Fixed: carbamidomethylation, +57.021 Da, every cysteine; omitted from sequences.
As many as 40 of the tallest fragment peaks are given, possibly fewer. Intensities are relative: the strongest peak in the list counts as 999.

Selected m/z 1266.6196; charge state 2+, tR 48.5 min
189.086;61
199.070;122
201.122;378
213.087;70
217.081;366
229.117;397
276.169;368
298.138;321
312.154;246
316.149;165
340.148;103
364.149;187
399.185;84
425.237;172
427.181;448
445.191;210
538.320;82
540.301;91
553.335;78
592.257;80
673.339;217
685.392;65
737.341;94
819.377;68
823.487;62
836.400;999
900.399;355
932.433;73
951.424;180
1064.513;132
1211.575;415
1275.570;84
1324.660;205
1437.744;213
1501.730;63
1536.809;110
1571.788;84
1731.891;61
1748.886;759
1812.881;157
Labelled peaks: 737.341: y6 | 900.399: y7 +Y | 1275.570: y10 +FID | 1501.730: y12 +LI | 1812.881: y15 +PDV | 229.117: b2 +DI | 316.149: b3 +S | 445.191: b4 +E | 592.257: b5 +F | 932.433: b8 +KPD | 673.339: y6-CH4SO | 836.400: y7-CH4SO | 951.424: y8-CH4SO | 1064.513: y9-CH4SO | 1211.575: y10-CH4SO | 1324.660: y11-CH4SO | 1437.744: y12-CH4SO | 1536.809: y13-CH4SO | 1748.886: y15-CH4SO | 298.138: b3-H2O | 427.181: b4-H2O | 201.122: a2 | 312.154: internal PDV | 364.149: internal SEF | 425.237: internal PDVL | 538.320: internal PDVLI | 685.392: internal PDVLIF
What it could be:
1. DISEFKPDVLIFIDYPGFNM(+15.99)R, probability 99%
Mods: oxidation on M20; Calculated mass: 2531.2406 Da; Cleavages seen: 10 of 20; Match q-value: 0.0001; Taxon: Flavobacterium johnsoniae; Measured neutral mass: 2531.225 Da

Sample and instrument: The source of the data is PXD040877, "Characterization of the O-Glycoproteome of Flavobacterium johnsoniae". The sample material stems from Flavobacterium johnsoniae UW101. Recorded for this sample: strain: UW101; material: soluble fraction; extract: SDS-PAGE gel bands, trypsin digest. Peptides were generated by digestion with trypsin. Instrument for these spectra: Orbitrap Fusion Lumos.